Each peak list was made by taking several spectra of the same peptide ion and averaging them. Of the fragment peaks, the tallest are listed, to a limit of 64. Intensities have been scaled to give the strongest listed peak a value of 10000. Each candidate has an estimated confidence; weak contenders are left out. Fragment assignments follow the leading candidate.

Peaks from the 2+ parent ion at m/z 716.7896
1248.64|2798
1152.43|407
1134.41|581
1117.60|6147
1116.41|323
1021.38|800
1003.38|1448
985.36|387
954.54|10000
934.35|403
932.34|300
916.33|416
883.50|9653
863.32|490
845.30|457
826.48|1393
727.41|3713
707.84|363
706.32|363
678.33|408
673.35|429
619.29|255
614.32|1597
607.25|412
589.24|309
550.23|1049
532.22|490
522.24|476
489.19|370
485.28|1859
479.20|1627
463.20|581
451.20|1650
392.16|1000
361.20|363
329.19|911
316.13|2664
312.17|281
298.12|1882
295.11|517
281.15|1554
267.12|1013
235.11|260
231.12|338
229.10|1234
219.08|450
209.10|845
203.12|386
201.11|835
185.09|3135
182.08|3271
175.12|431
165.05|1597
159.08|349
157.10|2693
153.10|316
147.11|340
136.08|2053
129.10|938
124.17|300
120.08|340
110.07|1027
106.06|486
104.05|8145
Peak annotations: [(182.08, "y(1) +Y"), (281.15, "y(2) +V"), (159.08, "b(2) +GT"), (489.19, "b(5) +SDQ"), (863.32, "b(9)"), (934.35, "b(10) +A"), (1021.38, "b(11) +S"), (1152.43, "b(12) +M"), (845.30, "b(9)-H2O"), (916.33, "b(10)-H2O"), (1003.38, "b(11)-H2O"), (1134.41, "b(12)-H2O"), (104.05, "immonium M"), (136.08, "immonium Y")]
Putative peptide: GTSDQEGGMASMVY
Confidence: very high
Other contenders: none in contention
Calculated mass: 1431.5646 Da; Bond coverage: 7 of 13; Protein match: Uncharacterized protein YgeY (ygeY, P65807); Order not fixed by the main ion series: G1-T2, S3-Q5, E6-M9

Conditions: In terms of species, the sample is from Escherichia coli. MS/MS fragmentation: HCD.